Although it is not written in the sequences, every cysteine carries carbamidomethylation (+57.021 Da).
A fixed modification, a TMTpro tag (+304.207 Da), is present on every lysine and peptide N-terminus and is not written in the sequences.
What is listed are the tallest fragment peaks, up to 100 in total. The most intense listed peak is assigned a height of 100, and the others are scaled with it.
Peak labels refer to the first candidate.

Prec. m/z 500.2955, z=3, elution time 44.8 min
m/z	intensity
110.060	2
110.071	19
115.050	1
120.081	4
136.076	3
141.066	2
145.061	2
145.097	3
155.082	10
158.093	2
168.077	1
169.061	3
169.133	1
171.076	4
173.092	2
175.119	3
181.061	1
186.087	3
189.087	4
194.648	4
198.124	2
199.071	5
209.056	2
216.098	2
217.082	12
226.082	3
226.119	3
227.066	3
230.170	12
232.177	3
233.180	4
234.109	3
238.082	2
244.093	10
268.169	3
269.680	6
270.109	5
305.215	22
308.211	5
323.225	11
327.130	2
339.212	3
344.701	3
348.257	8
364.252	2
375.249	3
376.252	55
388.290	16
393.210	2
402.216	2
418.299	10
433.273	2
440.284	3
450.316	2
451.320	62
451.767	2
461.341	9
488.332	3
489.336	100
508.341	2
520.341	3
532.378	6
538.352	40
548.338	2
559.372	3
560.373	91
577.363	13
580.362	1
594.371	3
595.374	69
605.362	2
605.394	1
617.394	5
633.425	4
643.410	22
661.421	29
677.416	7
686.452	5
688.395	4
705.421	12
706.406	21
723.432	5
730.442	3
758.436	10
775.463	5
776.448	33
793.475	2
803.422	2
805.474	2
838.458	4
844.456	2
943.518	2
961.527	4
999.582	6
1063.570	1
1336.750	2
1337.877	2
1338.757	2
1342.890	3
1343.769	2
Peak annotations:
y1	451.320
y2	538.352
y2(2+)	269.680
y3	595.374
y4	723.432
y5	838.458
b1	376.252
b2	489.336
b3	560.373
b4	661.421
b5	776.448
b7	961.527
y2-18	520.341
y3-18	577.363
y4-18	705.421
y4-17	706.406
b4-18	643.410
b5-18	758.436
b7-18	943.518
a1	348.257
a2	461.341
a3	532.378
a4	633.425
int GS	145.061
int AT-28	145.097
int AT-18	155.082
int QG-28	158.093
int AT	173.092
int QG	186.087
int TD-28	189.087
int TD-18	199.071
int DQ-28	216.098
int TD	217.082
int DQ	244.093
tag ion	305.215
Peptide call: ALATDQGSK, 99%
Chemical formula: C52[13C]14H113N13[15N]4O21
Precursor error: -0.1 ppm
Bond coverage: 8 of 8
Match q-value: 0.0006
Protein: Ragulator complex protein LAMTOR3 (Lamtor3, Q5U204)
Residues: 54-62
Precursor neutral mass: 1497.865 Da
Specificity: one end was not made by the enzyme

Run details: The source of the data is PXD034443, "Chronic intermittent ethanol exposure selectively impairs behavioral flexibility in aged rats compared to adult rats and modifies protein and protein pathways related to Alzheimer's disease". The analysed material came from Rattus norvegicus. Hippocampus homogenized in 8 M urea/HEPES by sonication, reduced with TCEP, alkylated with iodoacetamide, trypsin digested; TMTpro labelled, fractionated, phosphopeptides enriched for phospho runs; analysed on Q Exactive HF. Sample details: material: hippocampus; time: young adult (8 weeks old at start); tmt mix: ethanol gavage and water gavage rats; fraction: 4. Proteolysis: trypsin. Instrument: Q Exactive HF.